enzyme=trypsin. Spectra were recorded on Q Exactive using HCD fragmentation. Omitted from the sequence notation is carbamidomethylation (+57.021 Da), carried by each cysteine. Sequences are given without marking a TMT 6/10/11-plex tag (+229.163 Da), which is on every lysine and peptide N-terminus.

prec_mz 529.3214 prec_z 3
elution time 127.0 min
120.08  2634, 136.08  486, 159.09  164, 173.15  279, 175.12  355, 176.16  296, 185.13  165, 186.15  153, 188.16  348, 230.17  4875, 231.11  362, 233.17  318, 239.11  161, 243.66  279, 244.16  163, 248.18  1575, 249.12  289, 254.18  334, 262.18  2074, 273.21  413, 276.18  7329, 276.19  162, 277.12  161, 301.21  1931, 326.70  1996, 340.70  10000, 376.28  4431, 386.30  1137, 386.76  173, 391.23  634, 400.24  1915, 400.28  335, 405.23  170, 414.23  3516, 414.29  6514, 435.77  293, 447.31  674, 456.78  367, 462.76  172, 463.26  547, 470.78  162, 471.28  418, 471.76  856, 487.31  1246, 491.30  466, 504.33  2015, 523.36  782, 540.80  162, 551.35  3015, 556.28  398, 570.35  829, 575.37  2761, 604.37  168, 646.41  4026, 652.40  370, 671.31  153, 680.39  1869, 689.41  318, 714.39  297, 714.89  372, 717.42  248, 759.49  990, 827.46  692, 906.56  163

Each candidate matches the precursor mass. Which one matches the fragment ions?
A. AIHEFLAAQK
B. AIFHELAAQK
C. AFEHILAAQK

A; AIHEFLAAQK.

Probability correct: 0.99
Peak assignments:
120.08: imm. F
185.13: int. LA
230.17: cleaved tag
244.16: y2-NH3²⁺
249.12: int. EF-CO
273.21: a1
276.18: b3²⁺
277.12: int. EF
301.21: b1
340.70: b4²⁺
376.28: y1
386.30: a2
405.23: b5-H2O²⁺
414.23: b5²⁺
414.29: b2
470.78: b6²⁺
487.31: y2-NH3
504.33: y2
523.36: a3
551.35: b3
575.37: y3
646.41: y4
652.40: a4
680.39: b4
759.49: y5
827.46: b5
906.56: y6